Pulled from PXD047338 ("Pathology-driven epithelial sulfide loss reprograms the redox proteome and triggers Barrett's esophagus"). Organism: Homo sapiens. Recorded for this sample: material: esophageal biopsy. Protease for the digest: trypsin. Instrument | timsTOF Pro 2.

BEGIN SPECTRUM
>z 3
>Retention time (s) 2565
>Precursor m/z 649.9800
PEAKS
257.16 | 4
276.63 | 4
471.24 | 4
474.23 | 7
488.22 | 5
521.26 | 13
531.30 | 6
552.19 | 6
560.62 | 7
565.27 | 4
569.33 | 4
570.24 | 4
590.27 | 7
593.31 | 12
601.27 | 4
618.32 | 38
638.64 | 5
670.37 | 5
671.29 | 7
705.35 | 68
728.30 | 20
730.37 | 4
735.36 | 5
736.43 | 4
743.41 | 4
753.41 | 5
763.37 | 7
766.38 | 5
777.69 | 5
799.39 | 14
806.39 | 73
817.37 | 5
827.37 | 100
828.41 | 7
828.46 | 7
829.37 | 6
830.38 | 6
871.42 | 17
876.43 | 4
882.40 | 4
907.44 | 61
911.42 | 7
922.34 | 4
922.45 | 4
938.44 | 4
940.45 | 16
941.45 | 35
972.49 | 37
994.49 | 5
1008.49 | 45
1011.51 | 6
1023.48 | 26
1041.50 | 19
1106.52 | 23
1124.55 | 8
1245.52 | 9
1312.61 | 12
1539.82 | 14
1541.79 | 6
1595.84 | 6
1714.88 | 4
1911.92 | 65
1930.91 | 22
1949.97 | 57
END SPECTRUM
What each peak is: [(521.26, "b10^2"), (531.30, "y4"), (569.33, "internal-PTTGVI"), (570.24, "b5"), (618.32, "y5"), (671.29, "b6"), (705.35, "y6"), (728.30, "b7"), (763.37, "b8-CH4SO"), (806.39, "y7"), (827.37, "b8"), (907.44, "y8"), (922.45, "b9-H2O"), (940.45, "b9"), (1008.49, "y9"), (1023.48, "b10-H2O"), (1041.50, "b10"), (1124.55, "b11-H2O"), (1312.61, "b13-H2O")]
Best candidate: SM[Oxidation]HPTTGVITTTSSQLDR
Assignment confidence: moderate
Lower-ranked matches: SMHP[Oxidation]TTGVITTTSSQLDR, very low
Protein match: Desmocollin-2 (DSC2, Q02487) | Location: 296-313 | Protein's organism: Homo sapiens